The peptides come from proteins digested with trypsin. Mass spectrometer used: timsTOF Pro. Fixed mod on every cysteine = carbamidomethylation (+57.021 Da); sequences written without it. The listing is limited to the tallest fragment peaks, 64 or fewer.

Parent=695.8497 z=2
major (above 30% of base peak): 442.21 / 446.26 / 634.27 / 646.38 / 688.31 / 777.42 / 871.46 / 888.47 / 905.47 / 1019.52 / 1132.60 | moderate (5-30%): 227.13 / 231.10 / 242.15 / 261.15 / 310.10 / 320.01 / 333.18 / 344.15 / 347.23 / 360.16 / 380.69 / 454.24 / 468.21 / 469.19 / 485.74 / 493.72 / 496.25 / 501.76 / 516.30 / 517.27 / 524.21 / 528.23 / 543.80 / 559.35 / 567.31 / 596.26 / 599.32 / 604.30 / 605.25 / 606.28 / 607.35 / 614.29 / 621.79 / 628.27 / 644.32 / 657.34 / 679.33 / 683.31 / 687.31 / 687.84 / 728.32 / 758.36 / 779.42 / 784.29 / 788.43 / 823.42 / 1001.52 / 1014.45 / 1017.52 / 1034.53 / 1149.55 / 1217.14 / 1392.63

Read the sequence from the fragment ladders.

Precursor record: m/z 695.8497 | charge 2+ | neutral mass 1389.685 Da.

The y-ion series, read from the C-terminus, with a start of 19.018 (water plus a proton):
y 333.18: +314.16 = a gap (could be K + W, in either order)
y 446.26: +113.08 = L/I
y 559.35: +113.09 = L/I
y 646.38: +87.03 = S
y 777.42: +131.04 = M
y 905.47: +128.05 = Q
y 1019.52: +114.05 = N
y 1132.60: +113.08 = L/I
Spacing between the final y ion and MH+: 258.09 = a gap consistent with E + E

Partial sequence: (258.09 Da)LNQMSLL(314.16 Da). Leu and Ile weigh the same, so both are written L.

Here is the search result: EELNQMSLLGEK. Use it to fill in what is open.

EE weighs 258.085, for the gap of 258.09.
GEK weighs 314.159, for the gap of 314.16.
Peptide mass: 1389.681 Da (calculated).

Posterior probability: 99%
Matched peaks: {"a2": 231.10, "y3": 333.18, "y4": 446.26, "b4-18": 468.21, "b4-17": 469.19, "y9-17^2": 501.76, "y5": 559.35, "b5-18": 596.26, "b5": 614.29, "y6": 646.38, "y7": 777.42, "y8-17": 888.47, "y8": 905.47, "y9-18": 1001.52, "y9": 1019.52, "y10": 1132.60}